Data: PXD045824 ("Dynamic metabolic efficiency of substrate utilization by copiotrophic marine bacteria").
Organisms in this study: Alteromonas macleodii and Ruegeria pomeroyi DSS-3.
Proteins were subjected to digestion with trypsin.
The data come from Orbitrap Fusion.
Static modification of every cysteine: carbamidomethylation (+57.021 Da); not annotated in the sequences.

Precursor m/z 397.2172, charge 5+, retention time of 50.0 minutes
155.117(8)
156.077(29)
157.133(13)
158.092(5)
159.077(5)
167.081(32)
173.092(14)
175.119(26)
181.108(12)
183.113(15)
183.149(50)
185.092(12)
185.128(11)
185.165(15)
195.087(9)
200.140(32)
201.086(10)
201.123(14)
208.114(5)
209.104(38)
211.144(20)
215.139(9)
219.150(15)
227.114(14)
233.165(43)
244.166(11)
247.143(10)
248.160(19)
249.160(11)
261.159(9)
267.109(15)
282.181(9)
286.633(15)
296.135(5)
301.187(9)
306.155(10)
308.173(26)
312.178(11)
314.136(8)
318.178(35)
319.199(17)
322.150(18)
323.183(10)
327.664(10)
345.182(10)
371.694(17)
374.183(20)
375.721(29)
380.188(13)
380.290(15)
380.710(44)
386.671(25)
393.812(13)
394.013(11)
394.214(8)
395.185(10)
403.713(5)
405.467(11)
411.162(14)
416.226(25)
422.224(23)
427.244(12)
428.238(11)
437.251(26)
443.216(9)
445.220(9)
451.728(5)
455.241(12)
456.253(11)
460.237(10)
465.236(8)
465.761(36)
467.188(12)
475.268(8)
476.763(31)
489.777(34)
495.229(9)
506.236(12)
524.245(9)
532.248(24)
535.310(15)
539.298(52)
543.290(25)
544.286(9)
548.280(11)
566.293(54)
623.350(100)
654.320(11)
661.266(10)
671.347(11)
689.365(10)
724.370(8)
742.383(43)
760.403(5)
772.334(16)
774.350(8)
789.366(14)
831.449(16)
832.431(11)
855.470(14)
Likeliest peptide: KGHHEAELKPLAQSHATK - very strong
Explained intensity: 28%; Cleavages seen: 12 of 17; Source protein: Myoglobin (MB, P68082); Neutral mass: 1981.050 Da
Ion assignments:
mz,ion
248.160,y2
319.199,y3
456.253,y4
543.290,y5
671.347,y6
742.383,y7
371.694,y7^2
855.470,y8
428.238,y8^2
476.763,y9^2
318.178,y9^3
323.183,b3
460.237,b4
789.366,b7
395.185,b7^2
451.728,b8^2
832.431,b15^2
301.187,y3-H2O
654.320,y6-NH3
327.664,y6-NH3^2
724.370,y7-H2O
306.155,b3-NH3
443.216,b4-NH3
286.633,b5-NH3^2
322.150,b6-NH3^2
772.334,b7-NH3
386.671,b7-NH3^2
393.812,prec-NH3^5
282.181,int(PLA)
296.135,int(SHA)
467.188,int(HEAE)
394.013,prec-NH3^5+i
394.214,prec-NH3^5+2i